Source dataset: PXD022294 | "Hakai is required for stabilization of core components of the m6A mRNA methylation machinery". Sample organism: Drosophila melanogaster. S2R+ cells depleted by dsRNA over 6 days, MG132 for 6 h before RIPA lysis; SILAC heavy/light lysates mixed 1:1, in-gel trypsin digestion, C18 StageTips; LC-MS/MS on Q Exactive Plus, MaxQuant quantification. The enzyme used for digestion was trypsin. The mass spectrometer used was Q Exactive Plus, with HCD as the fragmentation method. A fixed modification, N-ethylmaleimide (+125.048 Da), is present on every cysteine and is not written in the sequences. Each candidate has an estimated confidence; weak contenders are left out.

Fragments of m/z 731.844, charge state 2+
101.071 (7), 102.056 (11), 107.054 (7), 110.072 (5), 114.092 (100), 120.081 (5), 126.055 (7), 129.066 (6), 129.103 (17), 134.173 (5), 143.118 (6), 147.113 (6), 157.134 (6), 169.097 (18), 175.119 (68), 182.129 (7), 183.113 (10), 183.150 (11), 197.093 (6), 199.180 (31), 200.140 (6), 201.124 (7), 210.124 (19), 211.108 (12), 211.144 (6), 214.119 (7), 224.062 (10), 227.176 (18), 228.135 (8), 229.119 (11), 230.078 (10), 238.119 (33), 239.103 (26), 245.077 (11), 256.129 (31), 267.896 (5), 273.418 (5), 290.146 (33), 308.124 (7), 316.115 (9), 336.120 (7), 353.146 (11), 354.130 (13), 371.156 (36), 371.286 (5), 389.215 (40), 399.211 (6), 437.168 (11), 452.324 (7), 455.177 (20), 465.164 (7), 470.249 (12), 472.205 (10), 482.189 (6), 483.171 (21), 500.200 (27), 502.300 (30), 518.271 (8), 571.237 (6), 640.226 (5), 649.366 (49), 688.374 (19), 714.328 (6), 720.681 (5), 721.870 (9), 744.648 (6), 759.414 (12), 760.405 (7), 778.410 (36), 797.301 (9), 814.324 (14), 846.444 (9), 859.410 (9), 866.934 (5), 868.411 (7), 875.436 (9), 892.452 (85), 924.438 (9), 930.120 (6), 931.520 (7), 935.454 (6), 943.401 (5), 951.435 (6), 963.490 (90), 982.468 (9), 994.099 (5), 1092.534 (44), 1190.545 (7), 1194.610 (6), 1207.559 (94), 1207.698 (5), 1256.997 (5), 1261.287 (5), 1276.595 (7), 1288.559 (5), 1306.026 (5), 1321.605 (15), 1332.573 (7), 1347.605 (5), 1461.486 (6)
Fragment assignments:
m/z 175.119: y1
m/z 290.146: y2
m/z 389.215: y3
m/z 502.300: y4
m/z 649.366: y5
m/z 778.410: y6
m/z 892.452: y7
m/z 963.490: y8
m/z 1092.534: y9
m/z 1207.559: y10
m/z 1321.605: y11
m/z 256.129: b2
m/z 371.156: b3
m/z 500.200: b4
m/z 571.237: b5
m/z 814.324: b7
m/z 1288.559: b11
m/z 760.405: y6-H2O
m/z 238.119: b2-H2O
m/z 239.103: b2-NH3
m/z 353.146: b3-H2O
m/z 354.130: b3-NH3
m/z 482.189: b4-H2O
m/z 483.171: b4-NH3
m/z 797.301: b7-NH3
m/z 114.092: a1
m/z 228.135: a2
m/z 472.205: a4
m/z 230.078: internal ND
m/z 245.077: internal DE
m/z 316.115: internal DEA
m/z 102.056: immonium E
m/z 120.081: immonium F
Sequence: (+42.01)-VNDEANEFLVDR [45%] or none of these [55%]
Measured neutral mass: 1461.673 Da